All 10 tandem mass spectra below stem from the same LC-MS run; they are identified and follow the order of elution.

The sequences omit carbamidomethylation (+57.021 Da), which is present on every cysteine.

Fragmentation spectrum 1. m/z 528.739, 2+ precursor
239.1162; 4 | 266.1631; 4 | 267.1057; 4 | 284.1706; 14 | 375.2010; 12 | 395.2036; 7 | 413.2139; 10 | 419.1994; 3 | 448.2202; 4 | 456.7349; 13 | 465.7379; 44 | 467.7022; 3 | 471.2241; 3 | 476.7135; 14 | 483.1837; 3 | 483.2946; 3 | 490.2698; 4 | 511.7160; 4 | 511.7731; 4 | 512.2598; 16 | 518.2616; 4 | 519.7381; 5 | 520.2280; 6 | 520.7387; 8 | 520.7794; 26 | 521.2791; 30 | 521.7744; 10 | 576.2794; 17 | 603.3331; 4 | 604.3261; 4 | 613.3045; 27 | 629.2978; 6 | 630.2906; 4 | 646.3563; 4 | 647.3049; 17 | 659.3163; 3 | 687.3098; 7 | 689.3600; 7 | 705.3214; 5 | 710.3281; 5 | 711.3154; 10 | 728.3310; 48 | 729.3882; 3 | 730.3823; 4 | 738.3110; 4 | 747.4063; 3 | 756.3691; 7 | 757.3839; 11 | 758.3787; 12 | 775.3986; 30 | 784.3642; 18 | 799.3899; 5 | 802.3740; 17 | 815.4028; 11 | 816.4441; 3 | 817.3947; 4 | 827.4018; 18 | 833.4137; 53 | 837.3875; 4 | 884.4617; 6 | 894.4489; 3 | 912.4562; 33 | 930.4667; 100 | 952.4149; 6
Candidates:
* DNVDTHEAR	almost certain
Formula: C41H65N15O18
Peak annotations:
  375.20 y3
  471.22 y8++
  512.26 y4
  519.74 p-H2O++
  520.23 p-NH3++
  613.30 y5
  710.33 y6-H2O
  711.32 y6-NH3
  728.33 y6
  827.40 y7

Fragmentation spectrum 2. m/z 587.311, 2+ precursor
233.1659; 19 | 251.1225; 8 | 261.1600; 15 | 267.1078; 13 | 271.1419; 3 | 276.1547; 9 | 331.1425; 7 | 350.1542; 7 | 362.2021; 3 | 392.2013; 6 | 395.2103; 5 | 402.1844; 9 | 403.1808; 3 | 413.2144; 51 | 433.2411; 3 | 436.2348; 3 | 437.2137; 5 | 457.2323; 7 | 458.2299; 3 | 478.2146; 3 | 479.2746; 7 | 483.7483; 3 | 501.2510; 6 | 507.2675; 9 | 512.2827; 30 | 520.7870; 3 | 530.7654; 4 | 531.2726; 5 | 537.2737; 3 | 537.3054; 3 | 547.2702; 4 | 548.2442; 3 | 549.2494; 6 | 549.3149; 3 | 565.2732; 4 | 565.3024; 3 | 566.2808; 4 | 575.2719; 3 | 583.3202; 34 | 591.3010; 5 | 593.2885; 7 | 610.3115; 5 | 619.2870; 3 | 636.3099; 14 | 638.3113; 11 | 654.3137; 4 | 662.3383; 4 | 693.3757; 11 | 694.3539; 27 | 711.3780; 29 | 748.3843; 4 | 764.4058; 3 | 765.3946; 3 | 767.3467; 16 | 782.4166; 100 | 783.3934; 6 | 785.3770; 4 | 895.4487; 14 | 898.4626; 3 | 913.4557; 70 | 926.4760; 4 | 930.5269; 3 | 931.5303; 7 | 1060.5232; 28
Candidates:
* LFMAQAVHEK	almost certain
Formula: C53H84N14O14S
Peak annotations:
  233.17 a2
  261.16 b2
  267.11 HE internal
  271.14 AQA internal
  276.15 y2
  331.14 MAQ internal
  350.15 FMA internal
  392.20 b3
  413.21 y3
  437.21 AVHE internal
  457.23 y8++
  478.21 FMAQ internal
  512.28 y4
  530.77 y9++
  583.32 y5
  591.30 b5
  662.34 b6
  694.35 y6-NH3
  711.38 y6
  764.41 y7-H2O
  765.39 y7-NH3
  782.42 y7
  895.45 y8-H2O
  898.46 b8
  913.46 y8
  1060.52 y9

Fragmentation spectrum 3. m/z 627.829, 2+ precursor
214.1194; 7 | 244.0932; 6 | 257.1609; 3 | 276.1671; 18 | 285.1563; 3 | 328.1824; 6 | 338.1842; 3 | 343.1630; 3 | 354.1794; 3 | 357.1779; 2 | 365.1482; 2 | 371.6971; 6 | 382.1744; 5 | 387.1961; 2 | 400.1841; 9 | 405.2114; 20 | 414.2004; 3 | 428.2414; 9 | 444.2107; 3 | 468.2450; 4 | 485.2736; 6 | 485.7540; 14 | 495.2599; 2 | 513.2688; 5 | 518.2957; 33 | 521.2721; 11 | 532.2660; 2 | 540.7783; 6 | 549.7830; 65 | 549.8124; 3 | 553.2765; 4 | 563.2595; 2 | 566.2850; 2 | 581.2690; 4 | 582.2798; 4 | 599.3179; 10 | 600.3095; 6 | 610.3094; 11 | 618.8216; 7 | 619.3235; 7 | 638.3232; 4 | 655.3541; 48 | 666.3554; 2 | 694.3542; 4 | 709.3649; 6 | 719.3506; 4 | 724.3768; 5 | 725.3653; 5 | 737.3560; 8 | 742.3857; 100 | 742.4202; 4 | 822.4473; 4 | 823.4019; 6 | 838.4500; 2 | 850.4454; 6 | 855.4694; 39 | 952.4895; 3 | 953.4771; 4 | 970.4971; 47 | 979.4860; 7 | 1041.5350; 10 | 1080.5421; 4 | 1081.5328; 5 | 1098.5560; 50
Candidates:
* GVGADLSHIETR	almost certain
Formula: C52H87N17O19
Peak annotations:
  214.12 b3
  244.09 GAD internal
  257.16 a4
  276.17 y2
  285.16 b4
  338.18 LSH internal
  343.16 VGAD internal
  357.18 GADL internal
  371.70 y6++
  382.17 b5-H2O
  387.20 y3-H2O
  400.18 b5
  405.21 y3
  428.24 y7++
  485.27 a6
  485.75 y8++
  495.26 b6-H2O
  513.27 b6
  518.30 y4
  521.27 y9++
  540.78 b11++
  549.78 y10++
  599.32 y11++
  618.82 p-H2O++
  619.32 p-H2O++ isotope
  638.32 y5-NH3
  655.35 y5
  709.36 a8
  719.35 b8-H2O
  724.38 y6-H2O
  725.37 y6-NH3
  737.36 b8
  742.39 y6
  822.45 a9
  838.45 y7-NH3
  850.45 b9
  855.47 y7
  952.49 y8-H2O
  953.48 y8-NH3
  970.50 y8
  979.49 b10
  1041.54 y9
  1080.54 b11
  1081.53 y10-NH3
  1098.56 y10

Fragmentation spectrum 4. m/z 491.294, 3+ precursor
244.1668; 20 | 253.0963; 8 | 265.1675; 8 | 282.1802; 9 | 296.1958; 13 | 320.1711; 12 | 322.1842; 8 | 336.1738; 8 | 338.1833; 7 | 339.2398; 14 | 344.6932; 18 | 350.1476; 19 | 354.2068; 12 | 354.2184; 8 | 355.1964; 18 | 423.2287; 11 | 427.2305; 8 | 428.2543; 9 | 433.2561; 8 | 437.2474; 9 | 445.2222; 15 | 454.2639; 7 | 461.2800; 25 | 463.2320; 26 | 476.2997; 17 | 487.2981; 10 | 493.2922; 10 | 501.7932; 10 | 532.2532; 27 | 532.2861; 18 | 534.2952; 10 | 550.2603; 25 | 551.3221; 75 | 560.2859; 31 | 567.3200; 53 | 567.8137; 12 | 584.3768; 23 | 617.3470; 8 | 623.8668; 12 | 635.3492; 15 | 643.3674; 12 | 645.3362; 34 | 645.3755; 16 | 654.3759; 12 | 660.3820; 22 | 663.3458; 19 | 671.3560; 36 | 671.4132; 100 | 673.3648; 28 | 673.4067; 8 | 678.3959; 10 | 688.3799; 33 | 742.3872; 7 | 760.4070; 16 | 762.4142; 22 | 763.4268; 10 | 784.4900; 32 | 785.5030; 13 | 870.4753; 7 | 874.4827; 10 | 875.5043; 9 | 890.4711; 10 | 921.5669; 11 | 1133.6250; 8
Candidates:
* KPLPDHISIVQPK	almost certain
Formula: C68H114N18O18
Peak annotations:
  244.17 y2
  320.17 HIS-H2O internal
  336.17 b6-NH3++
  338.18 HIS internal
  339.24 b3
  344.69 b6++
  350.15 PDH internal
  355.20 y3-NH3
  428.25 SIVQ internal
  454.26 y4-NH3
  461.28 y8++
  463.23 LPDH internal
  534.30 b5-NH3
  550.26 PDHIS internal
  551.32 b5
  560.29 PLPDH internal
  567.32 y10++
  584.38 y5
  623.87 y11++
  654.38 y6-NH3
  660.38 a6
  663.35 PDHISI internal
  671.36 b6-NH3
  671.41 y6
  673.36 PLPDHI internal
  688.38 b6
  784.49 y7
  870.48 b8-H2O
  921.57 y8
  1133.63 y10

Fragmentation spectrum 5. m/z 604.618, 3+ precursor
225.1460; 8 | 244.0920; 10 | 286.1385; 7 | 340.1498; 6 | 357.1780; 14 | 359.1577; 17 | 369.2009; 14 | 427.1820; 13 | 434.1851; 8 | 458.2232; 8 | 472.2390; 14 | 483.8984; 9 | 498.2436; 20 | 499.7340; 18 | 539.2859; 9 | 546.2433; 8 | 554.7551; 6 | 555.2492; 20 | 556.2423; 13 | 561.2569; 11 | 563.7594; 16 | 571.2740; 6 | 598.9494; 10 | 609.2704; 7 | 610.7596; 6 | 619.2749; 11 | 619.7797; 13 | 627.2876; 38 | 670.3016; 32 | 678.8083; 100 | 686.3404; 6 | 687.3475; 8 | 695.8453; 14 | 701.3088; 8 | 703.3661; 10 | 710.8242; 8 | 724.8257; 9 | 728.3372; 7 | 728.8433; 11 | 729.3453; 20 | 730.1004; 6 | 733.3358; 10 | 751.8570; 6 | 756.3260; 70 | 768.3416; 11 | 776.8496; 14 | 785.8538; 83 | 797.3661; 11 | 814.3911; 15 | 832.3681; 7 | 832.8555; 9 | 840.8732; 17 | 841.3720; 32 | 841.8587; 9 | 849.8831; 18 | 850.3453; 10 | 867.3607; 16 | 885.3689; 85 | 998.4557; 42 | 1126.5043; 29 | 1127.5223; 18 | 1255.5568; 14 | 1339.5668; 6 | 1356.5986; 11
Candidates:
* LQDVTEQLEEEEHGR	almost certain
Formula: C74H118N22O31
Peak annotations:
  244.09 QD internal
  340.15 b3-NH3
  357.18 b3
  359.16 TEQ internal
  369.20 y3
  434.19 y7-H2O++
  458.22 VTEQ internal
  472.24 TEQL internal
  498.24 y4
  499.73 y8++
  539.29 b5-H2O
  554.76 y9-H2O++
  555.25 y9-NH3++
  563.76 y9++
  598.95 p-NH3+++
  609.27 y5-H2O
  619.27 y10-H2O++
  619.78 y10-NH3++
  627.29 y5
  670.30 y11-NH3++
  678.81 y11++
  686.34 b6
  728.34 y12++
  728.84 y12++ isotope
  756.33 y6
  776.85 y13-H2O++
  785.85 y13++
  797.37 b7-NH3
  814.39 b7
  840.87 y14-H2O++
  841.37 y14-NH3++
  849.88 y14++
  867.36 y7-H2O
  885.37 y7
  998.46 y8
  1126.50 y9
  1255.56 y10
  1339.57 y11-NH3
  1356.60 y11

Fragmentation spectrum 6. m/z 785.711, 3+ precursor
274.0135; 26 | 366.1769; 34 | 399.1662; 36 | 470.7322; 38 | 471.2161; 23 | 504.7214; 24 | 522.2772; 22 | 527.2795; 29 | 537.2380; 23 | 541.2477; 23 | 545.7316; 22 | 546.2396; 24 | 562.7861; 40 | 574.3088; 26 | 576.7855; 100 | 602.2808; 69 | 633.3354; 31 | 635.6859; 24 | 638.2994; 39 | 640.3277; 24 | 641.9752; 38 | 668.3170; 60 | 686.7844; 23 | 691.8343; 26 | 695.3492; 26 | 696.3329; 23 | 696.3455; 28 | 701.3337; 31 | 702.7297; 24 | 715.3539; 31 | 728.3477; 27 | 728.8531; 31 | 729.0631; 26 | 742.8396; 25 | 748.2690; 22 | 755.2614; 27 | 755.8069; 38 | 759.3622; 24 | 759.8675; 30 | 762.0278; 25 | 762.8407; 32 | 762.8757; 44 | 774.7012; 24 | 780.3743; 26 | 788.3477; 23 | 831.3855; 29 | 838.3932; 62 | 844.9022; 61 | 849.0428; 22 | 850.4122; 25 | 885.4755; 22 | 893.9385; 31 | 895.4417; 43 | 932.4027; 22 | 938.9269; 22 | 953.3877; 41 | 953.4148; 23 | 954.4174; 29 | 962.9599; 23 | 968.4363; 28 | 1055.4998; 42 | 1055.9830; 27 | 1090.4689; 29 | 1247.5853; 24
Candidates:
* ASLCHVYHLALHDHYYEAR	almost certain
Formula: C106H151N31O29S
Peak annotations:
  366.18 LHD internal
  545.73 y8++
  576.79 b10++
  602.28 y9++
  633.34 b11++
  640.33 a6
  668.32 b6
  701.33 y5
  759.36 b13++
  759.87 b13++ isotope
  762.03 y18+++
  762.88 y12++
  831.39 b7
  838.39 y6
  893.94 y14++
  953.41 y7
  968.44 b8
  1055.50 b17++
  1090.47 y8

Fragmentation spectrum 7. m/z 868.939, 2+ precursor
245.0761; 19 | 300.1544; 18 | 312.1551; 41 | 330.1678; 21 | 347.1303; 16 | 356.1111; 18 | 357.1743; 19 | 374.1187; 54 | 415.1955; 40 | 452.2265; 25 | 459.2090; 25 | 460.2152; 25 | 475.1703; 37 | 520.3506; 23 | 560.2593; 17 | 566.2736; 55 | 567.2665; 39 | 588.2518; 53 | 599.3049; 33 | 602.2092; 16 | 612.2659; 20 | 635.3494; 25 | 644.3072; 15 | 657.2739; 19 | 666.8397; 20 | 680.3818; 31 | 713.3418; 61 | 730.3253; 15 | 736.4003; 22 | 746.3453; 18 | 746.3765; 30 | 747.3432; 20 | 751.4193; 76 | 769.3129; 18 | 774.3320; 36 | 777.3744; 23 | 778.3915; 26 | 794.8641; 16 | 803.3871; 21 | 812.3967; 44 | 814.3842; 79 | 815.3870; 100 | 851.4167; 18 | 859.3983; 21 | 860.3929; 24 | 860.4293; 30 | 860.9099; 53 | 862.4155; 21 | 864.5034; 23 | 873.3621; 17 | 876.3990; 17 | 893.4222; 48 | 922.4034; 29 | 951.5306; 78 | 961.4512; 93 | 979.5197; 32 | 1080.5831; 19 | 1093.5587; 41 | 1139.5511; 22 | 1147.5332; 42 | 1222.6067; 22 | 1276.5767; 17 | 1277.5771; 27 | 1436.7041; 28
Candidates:
* AIDENNESIACFLIK	highly likely
Formula: C75H121N19O26S
Peak annotations:
  300.15 b3
  520.35 y4
  680.38 y5
  751.42 y6
  864.50 y7
  873.36 b8
  951.53 y8
  1080.58 y9
Likely interfering peptide: IWDVENGSVTFIAER/2 at m/z 868.44, with b3 415.20, y5 635.35, y6 736.40, y9 979.52, y11 1222.61, y13 1436.70

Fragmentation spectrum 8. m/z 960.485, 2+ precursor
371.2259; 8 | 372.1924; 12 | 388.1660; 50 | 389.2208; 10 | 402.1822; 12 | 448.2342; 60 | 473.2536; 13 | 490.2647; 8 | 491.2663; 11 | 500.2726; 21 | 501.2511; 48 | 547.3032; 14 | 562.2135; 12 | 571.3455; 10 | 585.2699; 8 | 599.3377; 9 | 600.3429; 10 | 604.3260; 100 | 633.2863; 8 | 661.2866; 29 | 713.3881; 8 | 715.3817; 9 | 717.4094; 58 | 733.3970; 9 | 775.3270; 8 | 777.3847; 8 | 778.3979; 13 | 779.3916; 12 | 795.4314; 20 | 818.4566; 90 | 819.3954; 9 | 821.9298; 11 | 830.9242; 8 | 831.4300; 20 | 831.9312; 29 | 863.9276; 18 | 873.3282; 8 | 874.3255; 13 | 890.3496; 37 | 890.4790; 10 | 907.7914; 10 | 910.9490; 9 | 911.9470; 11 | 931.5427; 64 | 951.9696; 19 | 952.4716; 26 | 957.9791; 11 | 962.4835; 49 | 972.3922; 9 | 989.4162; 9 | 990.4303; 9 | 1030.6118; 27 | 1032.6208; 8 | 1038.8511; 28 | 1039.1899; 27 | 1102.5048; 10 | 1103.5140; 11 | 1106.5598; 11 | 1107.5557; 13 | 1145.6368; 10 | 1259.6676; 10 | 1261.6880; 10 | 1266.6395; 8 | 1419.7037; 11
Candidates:
* VCQLCNDVLTLGVMAAR	almost certain
Formula: C79H138N24O25S3
Peak annotations:
  388.17 b3
  402.18 CQL internal
  448.23 y4
  473.25 a4
  501.25 b4
  547.30 y5
  562.21 CQLC internal
  604.33 y6
  633.29 a5
  661.29 b5
  717.41 y7
  775.33 b6
  818.46 y8
  821.93 y15-H2O++
  830.92 y15++
  873.33 b7-NH3
  890.35 b7
  910.95 y16++
  931.54 y9
  951.97 p-NH3++
  952.47 p-NH3++ isotope
  972.39 b8-NH3
  989.42 b8
  1030.61 y10
  1102.50 b9
  1103.51 b9 isotope
  1145.64 y11
  1259.67 y12
  1419.70 y13
Likely interfering peptide: GTVLEVNVSELGMVTQGGK/2 at m/z 959.50, with y5 490.26, b5 500.27, b6 599.34, b7 713.39, y9 890.48, y11 1106.56

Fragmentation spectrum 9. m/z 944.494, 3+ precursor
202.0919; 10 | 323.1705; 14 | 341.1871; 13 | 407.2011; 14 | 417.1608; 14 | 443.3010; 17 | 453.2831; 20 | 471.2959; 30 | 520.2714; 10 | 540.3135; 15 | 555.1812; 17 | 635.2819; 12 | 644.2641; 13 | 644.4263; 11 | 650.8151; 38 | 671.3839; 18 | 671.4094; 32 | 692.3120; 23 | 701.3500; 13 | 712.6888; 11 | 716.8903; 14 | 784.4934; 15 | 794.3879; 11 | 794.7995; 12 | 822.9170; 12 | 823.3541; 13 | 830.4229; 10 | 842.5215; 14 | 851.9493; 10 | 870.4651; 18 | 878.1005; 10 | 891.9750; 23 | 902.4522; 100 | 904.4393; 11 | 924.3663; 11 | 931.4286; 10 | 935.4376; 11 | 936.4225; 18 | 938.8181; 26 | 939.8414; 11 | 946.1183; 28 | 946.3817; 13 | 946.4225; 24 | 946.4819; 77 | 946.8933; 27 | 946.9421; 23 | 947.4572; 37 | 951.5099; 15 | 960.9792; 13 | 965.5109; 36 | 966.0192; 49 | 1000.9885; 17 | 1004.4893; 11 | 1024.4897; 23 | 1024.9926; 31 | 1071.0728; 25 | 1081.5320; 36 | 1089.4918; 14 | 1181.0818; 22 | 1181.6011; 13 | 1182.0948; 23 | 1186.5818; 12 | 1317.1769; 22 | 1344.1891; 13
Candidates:
* KAGTISIIGVYNNTVNHFPIGPMMEK	highly likely
Formula: C127H203N33O36S2
Peak annotations:
  341.19 b4-NH3
  407.20 y3
  417.16 GPMM internal
  443.30 a5
  453.28 b5-H2O
  471.30 b5
  540.31 b6-H2O
  635.28 y5
  650.82 y11++
  671.41 b7
  692.31 y6
  716.89 b14++
  784.49 b8
  891.98 b17++
  902.45 y8
  938.82 p-NH3+++
  965.51 b18++
  966.02 b18++ isotope
  1024.49 y18++
  1024.99 y18++ isotope
  1181.08 y21++
  1186.58 y10

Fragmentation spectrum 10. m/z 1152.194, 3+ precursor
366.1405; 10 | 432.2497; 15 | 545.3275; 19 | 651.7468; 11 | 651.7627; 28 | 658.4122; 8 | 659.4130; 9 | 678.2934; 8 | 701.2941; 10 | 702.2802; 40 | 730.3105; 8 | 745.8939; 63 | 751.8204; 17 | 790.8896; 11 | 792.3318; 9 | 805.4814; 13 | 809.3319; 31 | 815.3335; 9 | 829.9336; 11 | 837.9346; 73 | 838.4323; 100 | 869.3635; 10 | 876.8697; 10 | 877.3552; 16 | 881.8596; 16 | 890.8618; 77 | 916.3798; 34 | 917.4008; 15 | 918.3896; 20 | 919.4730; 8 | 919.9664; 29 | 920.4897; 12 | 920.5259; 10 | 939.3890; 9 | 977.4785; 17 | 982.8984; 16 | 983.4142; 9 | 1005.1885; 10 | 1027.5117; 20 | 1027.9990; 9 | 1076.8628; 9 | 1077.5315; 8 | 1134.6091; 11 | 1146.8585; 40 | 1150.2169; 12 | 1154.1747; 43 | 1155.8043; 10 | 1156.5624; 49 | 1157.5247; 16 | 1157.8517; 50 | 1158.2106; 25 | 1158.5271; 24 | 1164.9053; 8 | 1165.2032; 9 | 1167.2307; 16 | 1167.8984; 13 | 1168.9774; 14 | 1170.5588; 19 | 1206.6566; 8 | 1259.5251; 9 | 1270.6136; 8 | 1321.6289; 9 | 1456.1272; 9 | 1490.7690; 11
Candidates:
* HTMAGTTDTPCEVTDYPSPSTADVDFILGEVK	highly likely
Formula: C148H228N36O55S2
Peak annotations:
  432.25 y4
  545.33 y5
  651.76 b12++
  658.41 y6
  701.29 b13++
  702.28 PCEVTD internal
  745.89 y14++
  751.82 b14++
  805.48 y7
  809.33 b15++
  815.33 b8
  837.93 y16++
  838.43 y16++ isotope
  881.86 b16-H2O++
  890.86 b16++
  916.38 b9
  919.47 y17++
  920.53 y8
  939.39 b17++
  982.90 b18++
  1027.51 y19++
  1134.61 y10
  1490.77 y14

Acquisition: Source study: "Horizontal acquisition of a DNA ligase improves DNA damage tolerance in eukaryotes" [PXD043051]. The sample material stems from Adineta vaga. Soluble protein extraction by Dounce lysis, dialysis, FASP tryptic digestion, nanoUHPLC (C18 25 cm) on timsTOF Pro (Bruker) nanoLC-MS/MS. Recorded for this sample: material: whole animal soluble protein extract. Enzyme: trypsin. These spectra were measured on timsTOF Pro.